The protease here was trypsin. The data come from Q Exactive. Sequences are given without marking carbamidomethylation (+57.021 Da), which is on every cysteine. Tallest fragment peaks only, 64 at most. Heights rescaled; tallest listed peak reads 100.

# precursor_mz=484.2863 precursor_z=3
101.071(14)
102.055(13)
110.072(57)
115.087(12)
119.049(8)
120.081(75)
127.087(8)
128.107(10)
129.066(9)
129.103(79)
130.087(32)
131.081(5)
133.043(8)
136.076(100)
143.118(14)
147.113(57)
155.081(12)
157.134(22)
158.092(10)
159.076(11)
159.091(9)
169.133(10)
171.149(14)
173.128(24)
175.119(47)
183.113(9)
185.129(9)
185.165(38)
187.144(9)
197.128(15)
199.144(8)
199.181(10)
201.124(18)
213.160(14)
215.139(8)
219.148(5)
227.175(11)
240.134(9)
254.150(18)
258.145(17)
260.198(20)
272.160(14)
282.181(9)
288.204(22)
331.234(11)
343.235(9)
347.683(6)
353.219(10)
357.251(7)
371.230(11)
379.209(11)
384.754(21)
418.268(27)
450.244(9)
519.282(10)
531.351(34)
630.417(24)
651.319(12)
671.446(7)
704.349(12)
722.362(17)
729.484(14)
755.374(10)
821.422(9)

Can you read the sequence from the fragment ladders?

The precursor appears at m/z 484.2863 with charge 3+; its neutral mass is 1449.837 Da.

From the C-terminus, the y series, with water plus one proton (19.018) as its origin:
y1 147.113: +128.095 = K
y2 260.198: +113.085 = L/I
y3 331.234: +71.036 = A
y4 418.268: +87.034 = S
y5 531.351: +113.083 = L/I
y6 630.417: +99.066 = V
y7 729.484: +99.067 = V
Final y -> MH+: 721.36 = an unread stretch

b ions in order from the N-terminus, measured from a proton (1.007):
b 379.209: +378.202 = an unread stretch
b 450.244: +71.035 = A
b 651.319: +201.075 = tentatively N + S, order unknown
b 722.362: +71.043 = A
b 821.422: +99.060 = V

Sequence with mass gaps: [378.202]A[201.075]AVVLSALK. L is written for L/I.

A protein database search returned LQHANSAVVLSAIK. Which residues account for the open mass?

378.202: LQH, 378.202 by calculation
201.075: NS, 201.075 by calculation
Whole peptide: calculated 1449.830 Da, measured 1449.837.

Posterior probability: 99%
Interpreted peaks: immonium Q at 101.07, immonium H at 110.07, y1-18 at 129.10, y1-17 at 130.09, y1 at 147.11, y4-17^2+ at 201.12, int. SAV-18 at 240.13, int. LSA-18 at 254.15, int. SAV at 258.15, y2 at 260.20, int. LSA at 272.16, y3 at 331.23, int. VLSA at 371.23, b3 at 379.21, y4 at 418.27, b4 at 450.24, y5 at 531.35, y6 at 630.42, b6 at 651.32, b7-18 at 704.35, b7 at 722.36, y7 at 729.48, b8 at 821.42